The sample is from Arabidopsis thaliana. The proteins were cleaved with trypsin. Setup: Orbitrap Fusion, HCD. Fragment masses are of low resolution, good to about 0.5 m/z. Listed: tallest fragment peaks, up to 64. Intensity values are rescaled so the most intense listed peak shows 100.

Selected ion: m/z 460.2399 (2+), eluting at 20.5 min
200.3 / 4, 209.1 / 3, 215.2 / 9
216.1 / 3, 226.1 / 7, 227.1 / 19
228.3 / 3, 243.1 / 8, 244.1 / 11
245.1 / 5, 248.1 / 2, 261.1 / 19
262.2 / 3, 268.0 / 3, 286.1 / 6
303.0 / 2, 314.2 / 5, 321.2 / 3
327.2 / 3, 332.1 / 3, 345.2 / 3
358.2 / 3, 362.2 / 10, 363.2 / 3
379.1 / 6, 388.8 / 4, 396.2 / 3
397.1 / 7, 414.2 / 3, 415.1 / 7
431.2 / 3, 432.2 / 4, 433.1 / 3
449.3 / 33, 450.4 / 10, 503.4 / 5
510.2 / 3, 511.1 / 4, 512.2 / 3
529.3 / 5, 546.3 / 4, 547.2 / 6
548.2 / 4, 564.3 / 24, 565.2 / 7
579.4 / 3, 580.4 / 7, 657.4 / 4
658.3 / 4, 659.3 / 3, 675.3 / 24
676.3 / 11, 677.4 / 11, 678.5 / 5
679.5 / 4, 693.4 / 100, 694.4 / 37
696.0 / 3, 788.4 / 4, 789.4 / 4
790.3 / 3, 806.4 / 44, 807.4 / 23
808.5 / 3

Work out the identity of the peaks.
- 227.1: b2
- 243.1: y2-H2O
- 244.1: y2-NH3
- 261.1: y2
- 345.2: y3-NH3
- 362.2: y3
- 363.2: y3 M+1
- 431.2: y4-H2O
- 432.2: y4-NH3
- 449.3: y4
- 450.4: y4 M+1
- 546.3: y5-H2O
- 547.2: y5-NH3
- 564.3: y5
- 565.2: y5 M+1
- 675.3: y6-H2O
- 693.4: y6
- 694.4: y6 M+1
- 788.4: y7-H2O
- 806.4: y7
- 807.4: y7 M+1

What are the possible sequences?
IIEDSTNK (prob. 0.99)

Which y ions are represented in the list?
y2, y3, y4, y5, y6 and y7.